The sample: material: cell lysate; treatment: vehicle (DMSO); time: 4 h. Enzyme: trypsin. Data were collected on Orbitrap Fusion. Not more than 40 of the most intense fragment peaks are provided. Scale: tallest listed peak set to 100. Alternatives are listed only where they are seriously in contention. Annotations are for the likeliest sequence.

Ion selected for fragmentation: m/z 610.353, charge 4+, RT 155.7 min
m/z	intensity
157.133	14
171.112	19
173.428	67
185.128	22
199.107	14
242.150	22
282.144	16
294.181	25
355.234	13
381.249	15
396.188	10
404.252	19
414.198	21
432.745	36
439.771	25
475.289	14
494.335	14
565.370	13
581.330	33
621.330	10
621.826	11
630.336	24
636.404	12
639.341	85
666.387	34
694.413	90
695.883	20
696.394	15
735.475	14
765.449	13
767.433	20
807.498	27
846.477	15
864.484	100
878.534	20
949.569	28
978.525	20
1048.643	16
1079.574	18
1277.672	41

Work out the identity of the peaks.
| m/z | ion |
|---|---|
| 294.181 | y2 +FK |
| 666.387 | y6 |
| 767.433 | y7 +T |
| 864.484 | y8 +P |
| 432.745 | y8 2+ |
| 978.525 | y9 +N |
| 1079.574 | y10 +T |
| 1277.672 | y12 +PT |
| 639.341 | y12 2+ |
| 695.883 | y13 2+ +I |
| 185.128 | b2 +IA |
| 581.330 | b6 |
| 694.413 | b7 +L |
| 807.498 | b8 +I |
| 878.534 | b9 +A |
| 949.569 | b10 +A |
| 1048.643 | b11 +V |
| 846.477 | y8-H2O |
| 630.336 | y12-H2O 2+ |
| 157.133 | a2 |
| 171.112 | internal IG |
| 199.107 | internal PT |
| 242.150 | internal AAV |
| 355.234 | internal GLIA |
| 381.249 | internal PIGL |
| 414.198 | internal PTTN |
| 494.335 | internal PIGLI |
| 565.370 | internal PIGLIA |

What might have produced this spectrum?
IAEPIGLIAAVIPTTNPTSTAIFK
How sure: 99%

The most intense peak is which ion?
The identity of the m/z 864.484 peak is y8: the last 8 residues (PTSTAIFK), charge 1+.

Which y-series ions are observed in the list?
y2, y6, y7, y8, y9, y10, y12 and y13.

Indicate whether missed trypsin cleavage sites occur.
Zero.

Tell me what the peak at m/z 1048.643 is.
m/z 1048.643 is assigned as b11, that is, the first 11 residues (IAEPIGLIAAV), charge 1+.